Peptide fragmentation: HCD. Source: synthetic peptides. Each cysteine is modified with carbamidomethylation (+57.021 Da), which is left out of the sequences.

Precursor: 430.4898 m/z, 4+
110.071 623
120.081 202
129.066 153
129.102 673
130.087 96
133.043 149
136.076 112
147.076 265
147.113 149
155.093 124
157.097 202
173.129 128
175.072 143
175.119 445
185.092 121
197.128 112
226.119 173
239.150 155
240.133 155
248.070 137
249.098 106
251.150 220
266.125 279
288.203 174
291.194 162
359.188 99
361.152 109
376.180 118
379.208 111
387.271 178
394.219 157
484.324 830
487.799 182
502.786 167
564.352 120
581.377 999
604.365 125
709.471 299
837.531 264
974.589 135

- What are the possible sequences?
  PSSSCLLHQKPPVLR
Chance of being right: 99%
Close rivals: n/a

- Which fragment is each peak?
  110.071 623 imm. H
120.081 202 unknown
129.066 153 unknown
129.102 673 unknown
130.087 96 unknown
133.043 149 imm. C(cam)
136.076 112 unknown
147.076 265 internal SS-CO
147.113 149 unknown
155.093 124 unknown
157.097 202 a2
173.129 128 unknown
175.072 143 internal SS
175.119 445 y1
185.092 121 b2
197.128 112 internal PV
226.119 173 unknown
239.150 155 unknown
240.133 155 unknown
248.070 137 internal SC
249.098 106 unknown
251.150 220 internal LH
266.125 279 internal HQ
288.203 174 y2
291.194 162 y5++
359.188 99 unknown
361.152 109 internal SCL
376.180 118 unknown
379.208 111 internal LHQ
387.271 178 y3
394.219 157 internal HQK
484.324 830 y4
487.799 182 y8++
502.786 167 unknown
564.352 120 y5-NH3
581.377 999 y5
604.365 125 unknown
709.471 299 y6
837.531 264 y7
974.589 135 y8

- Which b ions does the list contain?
  b2.

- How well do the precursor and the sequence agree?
  theoretical_mz=430.4897; error=+0.2 ppm.